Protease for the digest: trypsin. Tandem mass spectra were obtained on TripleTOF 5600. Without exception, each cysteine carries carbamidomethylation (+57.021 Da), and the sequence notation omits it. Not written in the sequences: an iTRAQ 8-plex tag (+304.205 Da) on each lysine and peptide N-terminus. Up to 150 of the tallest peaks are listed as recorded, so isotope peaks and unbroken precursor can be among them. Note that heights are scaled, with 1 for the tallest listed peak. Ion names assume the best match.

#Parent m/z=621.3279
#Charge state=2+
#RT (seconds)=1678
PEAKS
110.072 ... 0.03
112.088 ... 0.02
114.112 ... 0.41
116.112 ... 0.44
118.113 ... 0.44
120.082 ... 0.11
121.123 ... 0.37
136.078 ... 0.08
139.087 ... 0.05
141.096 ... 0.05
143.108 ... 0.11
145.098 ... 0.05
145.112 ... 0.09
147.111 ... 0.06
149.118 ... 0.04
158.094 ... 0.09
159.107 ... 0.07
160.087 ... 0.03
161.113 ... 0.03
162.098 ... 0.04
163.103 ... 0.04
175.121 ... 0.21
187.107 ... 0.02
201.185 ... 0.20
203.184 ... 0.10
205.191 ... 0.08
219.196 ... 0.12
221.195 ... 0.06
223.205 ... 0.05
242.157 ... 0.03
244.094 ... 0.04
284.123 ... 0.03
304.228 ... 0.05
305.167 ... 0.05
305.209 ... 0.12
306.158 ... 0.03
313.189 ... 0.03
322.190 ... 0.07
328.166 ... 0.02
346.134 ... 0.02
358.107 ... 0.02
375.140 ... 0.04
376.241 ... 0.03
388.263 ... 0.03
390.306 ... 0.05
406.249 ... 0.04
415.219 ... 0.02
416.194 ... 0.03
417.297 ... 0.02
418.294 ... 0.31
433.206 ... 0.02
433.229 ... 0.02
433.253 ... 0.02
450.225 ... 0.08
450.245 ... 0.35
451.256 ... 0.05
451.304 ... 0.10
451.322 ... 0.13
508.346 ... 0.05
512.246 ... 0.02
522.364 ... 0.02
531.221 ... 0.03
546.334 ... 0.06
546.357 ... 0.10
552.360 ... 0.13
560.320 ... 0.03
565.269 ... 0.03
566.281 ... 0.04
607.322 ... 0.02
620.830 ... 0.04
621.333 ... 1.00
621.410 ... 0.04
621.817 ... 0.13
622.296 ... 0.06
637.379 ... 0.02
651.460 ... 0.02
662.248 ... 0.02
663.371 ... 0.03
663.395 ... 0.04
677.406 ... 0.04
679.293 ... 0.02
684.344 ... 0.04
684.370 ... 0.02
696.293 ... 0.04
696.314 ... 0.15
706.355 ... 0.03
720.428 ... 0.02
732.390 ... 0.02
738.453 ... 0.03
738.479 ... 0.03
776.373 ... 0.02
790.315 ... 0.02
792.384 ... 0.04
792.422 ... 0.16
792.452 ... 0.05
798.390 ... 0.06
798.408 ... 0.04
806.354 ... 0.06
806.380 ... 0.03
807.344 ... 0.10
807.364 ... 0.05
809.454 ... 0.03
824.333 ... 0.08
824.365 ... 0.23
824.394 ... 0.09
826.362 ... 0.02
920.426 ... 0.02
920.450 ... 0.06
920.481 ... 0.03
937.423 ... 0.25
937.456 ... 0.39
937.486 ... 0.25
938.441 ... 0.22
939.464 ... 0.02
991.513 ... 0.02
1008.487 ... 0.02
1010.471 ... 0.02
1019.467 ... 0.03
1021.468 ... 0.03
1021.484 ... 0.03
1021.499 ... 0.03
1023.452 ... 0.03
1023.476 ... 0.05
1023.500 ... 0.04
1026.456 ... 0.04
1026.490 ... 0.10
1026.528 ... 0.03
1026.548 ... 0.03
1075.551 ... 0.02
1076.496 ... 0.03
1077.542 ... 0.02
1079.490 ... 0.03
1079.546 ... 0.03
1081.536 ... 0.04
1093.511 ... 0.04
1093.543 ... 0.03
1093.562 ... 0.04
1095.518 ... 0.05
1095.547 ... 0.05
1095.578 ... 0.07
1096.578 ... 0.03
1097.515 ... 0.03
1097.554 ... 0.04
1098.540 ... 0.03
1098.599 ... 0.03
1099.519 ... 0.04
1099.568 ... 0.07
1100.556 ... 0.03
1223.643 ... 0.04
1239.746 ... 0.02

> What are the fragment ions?
y1 +R = 175.121, y2 +F = 322.190, y3 +Q = 450.245, y4 +D = 565.269, y5 +M = 696.314, y6 +Q = 824.365, b1 +I = 418.294, b2 +Q = 546.357, b3 +M = 677.406, b4 +D = 792.422, b5 +Q = 920.481, y1-NH3 = 158.094, y5-NH3 = 679.293, y6-H2O = 806.354, y6-NH3 = 807.344, a1 = 390.306, precursor++ = 621.333, immonium R-NH3 = 112.088, tag reporter = 114.112, tag reporter = 116.112, tag reporter = 118.113, y6-H2O isotope = 807.364

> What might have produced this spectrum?
IQMDQFR
How sure: 99%

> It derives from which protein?
Laminin subunit gamma 2 (LAMC2, A0ABI7WG98), residues 619 to 625.

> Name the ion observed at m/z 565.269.
Peak m/z 565.269 -> y4: the last 4 residues (DQFR), charge 1+.

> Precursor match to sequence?
The mass error is -10.3 ppm, as the calculated m/z is 621.3343.

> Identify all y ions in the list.
y1, y2, y3, y4, y5 and y6.